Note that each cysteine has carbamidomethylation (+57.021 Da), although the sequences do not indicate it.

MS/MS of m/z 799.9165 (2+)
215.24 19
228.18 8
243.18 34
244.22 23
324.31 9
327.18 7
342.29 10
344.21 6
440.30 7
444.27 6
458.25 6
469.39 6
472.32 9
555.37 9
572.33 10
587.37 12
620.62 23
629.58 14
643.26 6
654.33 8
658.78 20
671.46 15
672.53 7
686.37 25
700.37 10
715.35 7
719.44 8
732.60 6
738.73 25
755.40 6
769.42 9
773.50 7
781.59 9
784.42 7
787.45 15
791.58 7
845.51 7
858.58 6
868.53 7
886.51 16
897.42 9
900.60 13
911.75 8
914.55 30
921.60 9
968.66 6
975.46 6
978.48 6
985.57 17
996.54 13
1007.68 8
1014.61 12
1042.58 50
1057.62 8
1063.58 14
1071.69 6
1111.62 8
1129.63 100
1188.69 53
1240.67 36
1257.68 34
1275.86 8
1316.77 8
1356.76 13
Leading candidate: ELVQSGALDVDEVPK, probability 99%
Formula: C69H115N17O26 | Calculated monoisotopic mass: 1597.8199 Da | Error: -0.9 ppm | Bond coverage: 10 of 14 | Observed mass: 1597.818 Da
Interpreted peaks:
- 244.22: y2
- 472.32: y4
- 587.37: y5
- 686.37: y6
- 914.55: y8
- 985.57: y9
- 1042.58: y10
- 1129.63: y11
- 1257.68: y12
- 629.58: y12^2+
- 1356.76: y13
- 243.18: b2
- 342.29: b3
- 784.42: y7-17
- 897.42: y8-17
- 968.66: y9-17
- 1111.62: y11-18
- 1240.67: y12-17
- 324.31: b3-18
- 215.24: a2

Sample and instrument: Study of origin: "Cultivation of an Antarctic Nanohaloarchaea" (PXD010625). Experimental condition: run type: fraction series; organism: Candidatus Nanohaloarchaeum antarcticus with Halorubrum lacusprofundi (enrichment co-culture); material: cells (whole cell protein extract); extract: SDS-PAGE gel slice, in-gel trypsin digest; fraction: gel slice 52-95 kDa. Proteins were subjected to digestion with trypsin. Analysis was carried out on Orbitrap Fusion Lumos. Low-resolution MS/MS; allow 0.5 m/z on fragment masses.